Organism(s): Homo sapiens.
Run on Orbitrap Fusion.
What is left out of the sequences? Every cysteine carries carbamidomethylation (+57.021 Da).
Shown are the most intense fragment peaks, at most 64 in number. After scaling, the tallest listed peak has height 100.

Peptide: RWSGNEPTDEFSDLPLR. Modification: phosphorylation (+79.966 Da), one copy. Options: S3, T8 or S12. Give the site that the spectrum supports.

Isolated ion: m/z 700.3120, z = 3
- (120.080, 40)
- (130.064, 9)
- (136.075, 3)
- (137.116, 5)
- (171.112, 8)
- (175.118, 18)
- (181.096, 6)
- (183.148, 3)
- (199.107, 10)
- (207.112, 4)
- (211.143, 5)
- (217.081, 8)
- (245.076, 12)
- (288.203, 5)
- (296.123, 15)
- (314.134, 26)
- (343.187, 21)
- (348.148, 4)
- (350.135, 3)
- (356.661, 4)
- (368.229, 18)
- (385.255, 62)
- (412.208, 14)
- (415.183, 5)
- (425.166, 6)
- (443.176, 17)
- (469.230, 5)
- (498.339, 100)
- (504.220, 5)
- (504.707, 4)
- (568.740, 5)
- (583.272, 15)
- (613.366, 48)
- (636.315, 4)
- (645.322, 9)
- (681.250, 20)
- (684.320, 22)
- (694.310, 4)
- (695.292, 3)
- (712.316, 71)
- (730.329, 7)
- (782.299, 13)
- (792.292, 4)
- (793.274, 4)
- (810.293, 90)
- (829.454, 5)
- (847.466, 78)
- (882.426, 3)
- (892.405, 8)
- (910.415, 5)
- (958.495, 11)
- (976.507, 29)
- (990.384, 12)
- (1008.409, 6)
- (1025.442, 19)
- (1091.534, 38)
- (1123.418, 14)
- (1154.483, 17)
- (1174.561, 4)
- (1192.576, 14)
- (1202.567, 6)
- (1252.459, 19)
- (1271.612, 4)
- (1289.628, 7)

The site is S3, that is, RWS(ph)GNEPTDEFSDLPLR. With the modification on S3 there is a fit to b5 at 681.250, b6 at 810.293 and y10 at 1192.576; with it on T8 there is not. S3 accounts for b6 at 810.293, y7 at 847.466 and y9 at 1091.534, which S12 cannot do.

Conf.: 0.99
Interpreted peaks: y4 (498.339) | b6 (810.293) | y7 (847.466) | b6-H3PO4 (712.316) | y3 (385.255) | y5 (613.366) | imm F (120.080) | y9 (1091.534) | y8 (976.507) | int PTD (314.134) | b2 (343.187) | b5 (681.250) | b10 (1252.459) | b9-H3PO4 (1025.442) | y3-NH3 (368.229) | y1 (175.118) | b10-H3PO4 (1154.483) | int EPTD (443.176) | b5-H3PO4 (583.272) | int PTD-H2O (296.123) | y10 (1192.576) | b9 (1123.418) | b3-H3PO4 (412.208) | a6 (782.299) | int DE (245.076) | b8-H2O (990.384) | y8-H2O (958.495) | int PT (199.107) | y11++ (645.322) | int PT-CO (171.112) | int TD (217.081) | y11 (1289.628) | int PT-H2O (181.096) | b4-H3PO4 (469.230) | y7-H2O (829.454) | b8-H3PO4 (910.415) | y2 (288.203) | int LP (211.143) | b6-H3PO4++ (356.661) | y11-H2O++ (636.315) | parent-H2O+++ (694.310) | int FSD (350.135) | int LP-CO (183.148)